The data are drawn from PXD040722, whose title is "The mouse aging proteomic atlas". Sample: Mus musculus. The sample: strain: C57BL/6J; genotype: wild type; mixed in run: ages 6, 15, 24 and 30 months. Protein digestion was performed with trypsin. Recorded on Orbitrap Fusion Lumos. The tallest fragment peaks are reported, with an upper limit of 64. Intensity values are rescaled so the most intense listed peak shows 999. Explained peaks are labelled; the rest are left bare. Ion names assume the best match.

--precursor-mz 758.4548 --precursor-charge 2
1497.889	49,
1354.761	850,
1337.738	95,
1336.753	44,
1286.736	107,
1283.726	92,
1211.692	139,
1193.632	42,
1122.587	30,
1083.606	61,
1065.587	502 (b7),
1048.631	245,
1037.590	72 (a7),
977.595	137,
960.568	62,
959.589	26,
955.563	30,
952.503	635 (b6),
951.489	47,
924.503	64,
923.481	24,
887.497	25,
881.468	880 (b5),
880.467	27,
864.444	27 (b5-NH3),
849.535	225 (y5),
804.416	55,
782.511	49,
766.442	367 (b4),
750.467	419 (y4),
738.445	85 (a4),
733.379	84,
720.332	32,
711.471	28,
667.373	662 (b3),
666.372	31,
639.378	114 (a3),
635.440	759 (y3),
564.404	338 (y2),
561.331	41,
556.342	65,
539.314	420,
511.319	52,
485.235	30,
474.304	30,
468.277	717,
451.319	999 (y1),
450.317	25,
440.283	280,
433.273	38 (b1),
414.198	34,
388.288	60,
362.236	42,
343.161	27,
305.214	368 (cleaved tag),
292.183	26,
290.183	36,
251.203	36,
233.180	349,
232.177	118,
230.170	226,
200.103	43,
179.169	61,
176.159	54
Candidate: [+304.2071]-QFSVDALK[+304.2071] (confident)
Precursor mass error: -0.2 ppm
Share of listed intensity explained: 55%
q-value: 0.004
Neutral mass: 1514.895 Da
Order not fixed by the main ion series: F2-S3